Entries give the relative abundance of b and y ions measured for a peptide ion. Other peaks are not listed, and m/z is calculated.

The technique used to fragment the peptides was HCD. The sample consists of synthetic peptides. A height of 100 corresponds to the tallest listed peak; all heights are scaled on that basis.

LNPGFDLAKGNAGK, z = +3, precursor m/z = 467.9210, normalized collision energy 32
138.089 2 y3++
147.113 9 y1
204.134 12 y2
228.134 34 b2
275.171 6 y3
287.669 3 y6++
323.188 3 y7++
379.730 13 y8++
389.214 4 y4
437.243 8 y9++
446.236 32 y5
510.777 14 y10++
539.288 39 y11++
574.331 23 y6
587.814 100 y12++
644.836 2 y13++
645.368 28 y7
758.452 16 y8
873.479 16 y9
1020.547 8 y10
1077.569 14 y11

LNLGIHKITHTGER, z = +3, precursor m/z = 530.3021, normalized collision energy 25
175.119 7 y1
228.134 53 b2
300.148 7 y5++
341.218 9 b3
350.672 4 y6++
361.183 3 y3
398.240 5 b4
407.214 4 y7++
445.285 3 b8++
462.231 11 y4
471.262 6 y8++
495.808 3 b9++
511.324 2 b5
539.791 37 y9++
564.338 8 b10++
596.333 12 y10++
599.290 11 y5
624.844 100 y11++
648.383 2 b6
681.386 84 y12++
700.337 11 y6
707.894 3 b13++
738.408 41 y13++
813.421 5 y7
889.562 2 b8
941.516 3 y8
990.609 3 b9

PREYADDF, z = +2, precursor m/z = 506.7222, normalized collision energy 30
166.086 73 y1
254.161 8 b2
273.637 4 b4++
281.113 35 y2
309.156 9 b5++
366.669 22 b6++
383.204 6 b3
396.140 2 y3
424.183 41 b7++
546.267 19 b4
617.304 25 b5
732.331 59 b6
847.358 100 b7
915.384 2 y7

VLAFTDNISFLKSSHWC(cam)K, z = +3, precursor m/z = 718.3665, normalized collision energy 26
147.113 4 y1
213.160 26 b2
284.197 7 b3
307.143 3 y2
493.223 2 y3
640.316 2 y10++
718.893 8 b13++
753.880 5 y12++
804.346 2 y6
811.393 6 y13++
861.917 22 y14++
932.441 2 y7
935.451 37 y15++
961.499 4 b9
970.970 100 y16++
1027.512 13 y17++
1045.525 5 y8
1279.625 5 y10

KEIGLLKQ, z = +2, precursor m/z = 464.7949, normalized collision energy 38
147.076 100 y1
258.145 39 b2
275.171 73 y2
371.229 24 b3
388.255 18 y3
428.250 12 b4
501.340 3 y4
541.334 36 b5
558.361 15 y5
654.419 21 b6
671.445 18 y6
800.488 9 y7

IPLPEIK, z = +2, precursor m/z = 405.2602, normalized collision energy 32
147.113 6 y1
211.144 23 b2
243.650 2 y4++
260.197 29 y2
348.718 20 y6++
389.239 2 y3
486.292 100 y4
550.324 4 b5
599.376 18 y5
696.429 25 y6

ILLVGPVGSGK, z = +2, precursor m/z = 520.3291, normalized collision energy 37
147.113 2 y1
204.134 5 y2
227.175 100 b2
272.658 2 y6++
291.166 12 y3
340.259 14 b3
348.188 43 y4
447.256 4 y5
544.309 27 y6
601.330 83 y7
700.399 36 y8
813.483 27 y9
926.567 5 y10

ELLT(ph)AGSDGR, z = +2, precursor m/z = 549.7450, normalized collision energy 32
175.119 7 y1
232.140 37 y2
243.134 38 b2
281.633 2 y6++
347.167 6 y3
356.218 2 b3
428.682 3 y8++
434.199 9 y4
491.221 100 y5
562.258 39 y6
743.272 6 y7
856.356 4 y8

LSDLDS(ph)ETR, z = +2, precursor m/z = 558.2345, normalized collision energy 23
175.119 17 y1
201.123 74 b2
276.167 17 y2
316.150 45 b3
429.234 18 b4
458.176 23 y7++
501.692 26 y8++
544.261 18 b5
572.208 21 y4
687.234 48 y5
800.319 35 y6
915.346 100 y7
1002.378 83 y8

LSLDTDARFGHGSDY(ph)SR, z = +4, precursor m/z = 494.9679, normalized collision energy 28
175.119 3 y1
201.123 45 b2
444.854 25 y11+++
451.164 3 y7++
505.181 9 y3
516.879 24 y13+++
555.221 37 y14+++
592.916 64 y15+++
620.208 2 y4
621.927 71 y16+++
631.259 2 y10++
666.778 38 y11++
707.240 10 y5
724.291 22 y12++
764.261 27 y6
774.815 45 y13++
832.328 100 y14++